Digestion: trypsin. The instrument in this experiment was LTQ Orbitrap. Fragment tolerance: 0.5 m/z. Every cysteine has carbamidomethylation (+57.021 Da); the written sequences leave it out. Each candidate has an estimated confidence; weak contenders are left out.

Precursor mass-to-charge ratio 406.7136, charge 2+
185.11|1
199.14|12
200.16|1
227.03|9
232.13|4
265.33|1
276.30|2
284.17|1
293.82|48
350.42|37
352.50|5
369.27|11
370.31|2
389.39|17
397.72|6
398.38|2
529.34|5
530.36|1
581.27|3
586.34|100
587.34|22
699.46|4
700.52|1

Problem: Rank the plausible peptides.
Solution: {"LLGCHGR": "99%"}

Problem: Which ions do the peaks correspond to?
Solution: a2 199.14 | b2 227.03 | y2 232.13 | y5 2+ 293.82 | y6 2+ 350.42 | y3 369.27 | y3 iso1 370.31 | prec-H2O 2+ 397.72 | y4 529.34 | y4 iso1 530.36 | b5 581.27 | y5 586.34 | y5 iso1 587.34 | y6 699.46 | y6 iso1 700.52

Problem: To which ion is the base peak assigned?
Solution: The ion y5 gives the peak at m/z 586.34; it corresponds to the last 5 residues (GCHGR), charge 1+.

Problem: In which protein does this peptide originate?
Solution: Large ribosomal subunit protein uL16y (SG12, Q0DKF0), residues 199 to 205; it is shared, with other genes numbering 1.